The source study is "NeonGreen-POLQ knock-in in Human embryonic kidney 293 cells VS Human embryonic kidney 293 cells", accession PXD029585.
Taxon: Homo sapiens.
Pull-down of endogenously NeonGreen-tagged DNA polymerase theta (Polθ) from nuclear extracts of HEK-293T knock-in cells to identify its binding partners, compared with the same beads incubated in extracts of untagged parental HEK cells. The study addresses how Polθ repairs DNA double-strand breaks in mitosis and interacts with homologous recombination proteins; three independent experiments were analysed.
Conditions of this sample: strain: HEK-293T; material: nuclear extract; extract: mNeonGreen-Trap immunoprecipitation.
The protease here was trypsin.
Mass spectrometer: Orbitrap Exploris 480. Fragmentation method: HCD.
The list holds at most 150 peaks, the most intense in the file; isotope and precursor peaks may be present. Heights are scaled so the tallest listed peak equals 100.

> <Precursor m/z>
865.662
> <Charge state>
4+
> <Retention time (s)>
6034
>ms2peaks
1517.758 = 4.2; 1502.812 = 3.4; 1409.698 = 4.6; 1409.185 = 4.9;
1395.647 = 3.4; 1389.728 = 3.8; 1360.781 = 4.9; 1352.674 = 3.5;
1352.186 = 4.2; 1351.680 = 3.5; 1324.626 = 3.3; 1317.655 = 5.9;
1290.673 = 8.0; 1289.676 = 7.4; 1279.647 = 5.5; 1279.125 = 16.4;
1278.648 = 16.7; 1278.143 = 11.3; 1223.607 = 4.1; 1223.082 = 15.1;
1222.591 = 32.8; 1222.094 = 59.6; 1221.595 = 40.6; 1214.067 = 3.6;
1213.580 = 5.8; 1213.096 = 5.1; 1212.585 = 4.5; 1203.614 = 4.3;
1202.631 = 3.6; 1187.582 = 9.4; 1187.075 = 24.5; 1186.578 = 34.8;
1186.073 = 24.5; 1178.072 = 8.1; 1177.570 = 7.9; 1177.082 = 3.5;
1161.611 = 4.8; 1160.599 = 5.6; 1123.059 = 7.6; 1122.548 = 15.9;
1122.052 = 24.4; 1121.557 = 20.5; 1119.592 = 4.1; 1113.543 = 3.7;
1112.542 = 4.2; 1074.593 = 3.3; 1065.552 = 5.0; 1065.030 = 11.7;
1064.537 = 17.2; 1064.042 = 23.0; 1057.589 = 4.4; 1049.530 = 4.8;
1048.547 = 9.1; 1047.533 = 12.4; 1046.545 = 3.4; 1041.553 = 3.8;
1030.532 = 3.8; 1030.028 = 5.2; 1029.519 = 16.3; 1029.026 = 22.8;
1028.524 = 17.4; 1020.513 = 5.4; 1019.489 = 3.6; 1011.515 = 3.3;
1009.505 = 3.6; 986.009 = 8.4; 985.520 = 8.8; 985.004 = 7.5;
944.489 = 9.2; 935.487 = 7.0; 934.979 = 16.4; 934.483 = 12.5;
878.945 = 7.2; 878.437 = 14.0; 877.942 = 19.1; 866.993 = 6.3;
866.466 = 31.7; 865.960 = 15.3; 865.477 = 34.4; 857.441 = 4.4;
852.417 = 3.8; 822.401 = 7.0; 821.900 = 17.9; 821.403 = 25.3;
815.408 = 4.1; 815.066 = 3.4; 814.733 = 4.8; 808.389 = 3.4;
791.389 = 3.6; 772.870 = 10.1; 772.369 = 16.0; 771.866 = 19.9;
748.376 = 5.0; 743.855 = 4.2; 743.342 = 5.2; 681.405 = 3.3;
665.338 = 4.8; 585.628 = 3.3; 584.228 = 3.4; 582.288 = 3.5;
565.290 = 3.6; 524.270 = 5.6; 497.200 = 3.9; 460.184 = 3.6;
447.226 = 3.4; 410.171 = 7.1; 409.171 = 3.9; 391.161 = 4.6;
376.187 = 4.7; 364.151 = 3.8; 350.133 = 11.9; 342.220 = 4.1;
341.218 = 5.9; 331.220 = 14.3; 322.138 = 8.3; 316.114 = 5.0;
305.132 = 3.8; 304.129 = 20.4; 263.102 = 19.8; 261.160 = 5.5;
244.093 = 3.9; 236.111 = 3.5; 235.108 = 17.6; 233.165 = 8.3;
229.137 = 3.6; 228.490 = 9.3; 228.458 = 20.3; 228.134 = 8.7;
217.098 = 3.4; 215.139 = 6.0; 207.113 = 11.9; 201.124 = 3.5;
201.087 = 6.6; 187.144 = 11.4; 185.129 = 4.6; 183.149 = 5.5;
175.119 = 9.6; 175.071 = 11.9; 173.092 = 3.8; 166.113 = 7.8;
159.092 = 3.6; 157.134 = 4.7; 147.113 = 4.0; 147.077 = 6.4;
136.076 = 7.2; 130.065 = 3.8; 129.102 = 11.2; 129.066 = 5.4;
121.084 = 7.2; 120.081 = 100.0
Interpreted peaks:
mz,ion
175.119,y1 +R
331.220,y2 +R
166.113,y2^2+
1047.533,y9
524.270,y9^2+
771.866,y13^2+
821.403,y14^2+ +V
877.942,y15^2+ +I
585.628,y15^3+
934.483,y16^2+ +L
985.004,y17^2+ +T
1028.524,y18^2+ +S
1064.042,y19^2+ +A
1121.557,y20^2+ +D
1186.073,y21^2+ +E
1221.595,y22^2+ +A
814.733,y22^3+
1278.143,y23^2+ +L
1351.680,y24^2+ +F
1409.185,y25^2+ +D
175.071,b2 +SS
322.138,b3 +F
409.171,b4 +S
1112.542,y20-18^2+
1177.082,y21-18^2+
1177.570,y21-17^2+
1212.585,y22-18^2+
304.129,b3-18
391.161,b4-18
147.077,a2
157.134,int. LA-28
173.092,int. AE-28
185.129,int. LA
187.144,int. TL-28
201.087,int. AE
201.124,int. SL
207.113,int. SF-28
215.139,int. TL
217.098,int. SF-18
233.165,int. FL-28
235.108,int. SF
261.160,int. FL
263.102,int. FD
316.114,int. AED
350.133,int. SFD
376.187,int. DFL
410.171,int. FDF
447.226,int. DFLA
497.200,int. SFDF
120.081,F immonium
159.092,W immonium
121.084,F immonium isotope
236.111,int. SF isotope
305.132,b3-18 isotope
772.369,y13^2+ isotope
772.870,y13^2+ 2nd isotope
815.066,y22^3+ isotope
815.408,y22^3+ 2nd isotope
821.900,y14^2+ isotope
822.401,y14^2+ 2nd isotope
878.437,y15^2+ isotope
878.945,y15^2+ 2nd isotope
934.979,y16^2+ isotope
935.487,y16^2+ 2nd isotope
1029.026,y18^2+ isotope
1029.519,y18^2+ 2nd isotope
1030.028,y18^2+ 3rd isotope
1064.537,y19^2+ isotope
1065.030,y19^2+ 2nd isotope
1122.052,y20^2+ isotope
1122.548,y20^2+ 2nd isotope
1123.059,y20^2+ 3rd isotope
1178.072,y21-17^2+ isotope
1186.578,y21^2+ isotope
1187.075,y21^2+ 2nd isotope
1187.582,y21^2+ 3rd isotope
1213.096,y22-18^2+ isotope
1222.094,y22^2+ isotope
1222.591,y22^2+ 2nd isotope
1223.082,y22^2+ 3rd isotope
1278.648,y23^2+ isotope
1352.186,y24^2+ isotope
1409.698,y25^2+ isotope
Leading candidate: SSFSSFDFLAEDASTLIVGHWDGNMSLVDRR
Certainty: very strong, 99%
Modified residues: none; Formula: C152H227N41O50S; Share of listed intensity explained: 71%; Bond coverage: 19 of 30; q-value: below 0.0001; Source protein: WD repeat-containing protein 76 (WDR76, Q9H967); Location: 404-434; Residues whose order the peaks leave open: S5-F6, G19-D22, G23-D29